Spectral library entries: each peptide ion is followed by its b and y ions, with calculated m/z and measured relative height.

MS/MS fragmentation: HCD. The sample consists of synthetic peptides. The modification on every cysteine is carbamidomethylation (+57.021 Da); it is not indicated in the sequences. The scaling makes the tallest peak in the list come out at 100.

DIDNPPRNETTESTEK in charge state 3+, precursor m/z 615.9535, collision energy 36
1. 147.113 <27> <y1+>
2. 229.118 <24> <b2+>
3. 276.155 <13> <y2+>
4. 344.145 <12> <b3+>
5. 377.203 <12> <y3+>
6. 464.235 <21> <y4+>
7. 555.241 <2> <b5+>
8. 593.278 <3> <y5+>
9. 646.310 <20> <y11++>
10. 694.325 <12> <y6+>
11. 694.836 <100> <y12++>
12. 751.858 <35> <y13++>
13. 795.373 <8> <y7+>
14. 809.371 <50> <y14++>
15. 924.416 <2> <y8+>

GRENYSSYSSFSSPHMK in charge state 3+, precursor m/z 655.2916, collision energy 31
1. 147.113 <21> <y1+>
2. 278.153 <8> <y2+>
3. 415.212 <10> <y3+>
4. 417.202 <22> <y7++>
5. 457.215 <5> <b4+>
6. 504.234 <6> <y9++>
7. 512.265 <51> <y4+>
8. 522.723 <7> <b9++>
9. 599.297 <32> <y5+>
10. 620.279 <27> <b5+>
11. 686.329 <93> <y6+>
12. 707.311 <38> <b6+>
13. 726.805 <7> <b13++>
14. 794.343 <100> <b7+>
15. 833.397 <52> <y7+>
16. 843.861 <6> <b15++>
17. 920.429 <69> <y8+>
18. 957.406 <41> <b8+>
19. 1007.461 <56> <y9+>
20. 1131.470 <20> <b10+>

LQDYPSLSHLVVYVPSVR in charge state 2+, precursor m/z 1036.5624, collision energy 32
1. 175.119 <21> <y1+>
2. 242.150 <35> <b2+>
3. 357.177 <80> <b3+>
4. 458.272 <100> <y4+>
5. 520.240 <9> <b4+>
6. 557.341 <36> <y5+>
7. 584.846 <6> <y10++>
8. 720.404 <46> <y6+>
9. 776.946 <64> <y14++>
10. 819.472 <54> <y7+>
11. 858.478 <43> <y15++>
12. 915.991 <13> <y16++>
13. 918.541 <55> <y8+>
14. 1031.625 <41> <y9+>
15. 1041.500 <17> <b9+>
16. 1154.584 <15> <b10+>
17. 1168.684 <37> <y10+>
18. 1253.652 <17> <b11+>
19. 1255.716 <48> <y11+>
20. 1352.721 <14> <b12+>
21. 1368.800 <11> <y12+>
22. 1455.832 <15> <y13+>
23. 1515.784 <9> <b13+>
24. 1552.885 <71> <y14+>
25. 1614.853 <11> <b14+>
26. 1830.975 <11> <y16+>

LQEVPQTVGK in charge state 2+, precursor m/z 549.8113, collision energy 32
1. 147.113 <3> <y1+>
2. 204.134 <9> <y2+>
3. 242.150 <50> <b2+>
4. 303.203 <5> <y3+>
5. 315.184 <9> <y6++>
6. 371.193 <30> <b3+>
7. 404.250 <10> <y4+>
8. 470.261 <4> <b4+>
9. 493.269 <2> <y9++>
10. 532.309 <4> <y5+>
11. 629.362 <100> <y6+>
12. 728.430 <20> <y7+>
13. 857.473 <50> <y8+>
14. 985.531 <2> <y9+>

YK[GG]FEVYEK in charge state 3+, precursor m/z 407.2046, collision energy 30
1. 136.074 <100> <imm Y>
2. 147.113 <36> <y1+>
3. 220.113 <4> <y3++>
4. 269.647 <2> <y4++>
5. 276.155 <29> <y2+>
6. 406.208 <10> <b2+>
7. 439.219 <70> <y3+>
8. 538.287 <36> <y4+>
9. 553.277 <13> <b3+>
10. 667.330 <20> <y5+>
11. 682.320 <8> <b4+>
12. 781.388 <1> <b5+>
13. 814.398 <19> <y6+>

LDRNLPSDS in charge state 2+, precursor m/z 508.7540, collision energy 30
1. 106.050 <11> <y1+>
2. 221.077 <22> <y2+>
3. 229.118 <3> <b2+>
4. 306.677 <4> <b5++>
5. 308.109 <3> <y3+>
6. 355.203 <12> <b6++>
7. 385.219 <5> <b3+>
8. 398.719 <4> <b7++>
9. 405.162 <44> <y4+>
10. 456.233 <10> <b8++>
11. 499.262 <22> <b4+>
12. 518.246 <2> <y5+>
13. 612.346 <100> <b5+>
14. 796.431 <25> <b7+>
15. 903.417 <6> <y8+>
16. 911.458 <17> <b8+>

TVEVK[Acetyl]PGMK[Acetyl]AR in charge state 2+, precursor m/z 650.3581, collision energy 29
1. 175.119 <1> <y1+>
2. 201.123 <15> <b2+>
3. 330.166 <16> <b3+>
4. 351.192 <6> <y6++>
5. 416.262 <2> <y3+>
6. 429.234 <6> <b4+>
7. 436.245 <8> <y7++>
8. 550.300 <1> <y9++>
9. 599.340 <3> <b5+>
10. 604.324 <3> <y5+>
11. 701.376 <100> <y6+>
12. 871.482 <22> <y7+>
13. 970.550 <12> <y8+>
14. 1099.593 <15> <y9+>

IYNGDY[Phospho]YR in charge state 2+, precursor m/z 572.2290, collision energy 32
1. 175.119 <10> <y1+>
2. 277.155 <14> <b2+>
3. 338.182 <4> <y2+>
4. 377.134 <2> <y5++>
5. 391.198 <2> <b3+>
6. 434.155 <1> <y6++>
7. 515.687 <2> <y7++>
8. 563.246 <2> <b5+>
9. 581.212 <17> <y3+>
10. 696.239 <9> <y4+>
11. 753.260 <48> <y5+>
12. 867.303 <100> <y6+>
13. 1030.367 <35> <y7+>

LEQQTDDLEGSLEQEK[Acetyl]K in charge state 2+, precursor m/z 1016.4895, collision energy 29
1. 147.113 <12> <y1+>
2. 243.134 <31> <b2+>
3. 317.218 <43> <y2+>
4. 371.193 <32> <b3+>
5. 446.261 <22> <y3+>
6. 499.251 <11> <b4+>
7. 574.320 <29> <y4+>
8. 600.299 <10> <b5+>
9. 703.362 <30> <y5+>
10. 715.326 <3> <b6+>
11. 816.446 <24> <y6+>
12. 830.353 <14> <b7+>
13. 895.426 <2> <y15++>
14. 903.478 <18> <y7+>
15. 943.437 <12> <b8+>
16. 960.500 <100> <y8+>
17. 1089.542 <62> <y9+>
18. 1202.626 <24> <y10+>
19. 1317.653 <22> <y11+>
20. 1432.680 <29> <y12+>
21. 1533.728 <35> <y13+>
22. 1661.786 <4> <y14+>

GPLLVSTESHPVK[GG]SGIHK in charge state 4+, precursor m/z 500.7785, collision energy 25
1. 147.113 <3> <y1+>
2. 155.081 <31> <b2+>
3. 268.166 <26> <b3+>
4. 284.172 <1> <y2+>
5. 381.250 <11> <b4+>
6. 401.891 <3> <y10+++>
7. 444.905 <1> <y11+++>
8. 454.277 <1> <y4+>
9. 478.588 <7> <y12+++>
10. 480.318 <6> <b5+>
11. 487.268 <3> <b13+++>
12. 490.288 <8> <y8++>
13. 507.599 <18> <y13+++>
14. 535.286 <2> <b15+++>
15. 540.622 <20> <y14+++>
16. 558.817 <3> <y9++>
17. 572.981 <2> <b16+++>
18. 578.316 <10> <y15+++>
19. 602.333 <12> <y10++>
20. 616.011 <5> <y16+++>
21. 666.855 <19> <y11++>
22. 717.378 <35> <y12++>
23. 760.894 <100> <y13++>
24. 810.429 <38> <y14++>
25. 866.971 <3> <y15++>
26. 979.568 <5> <y8+>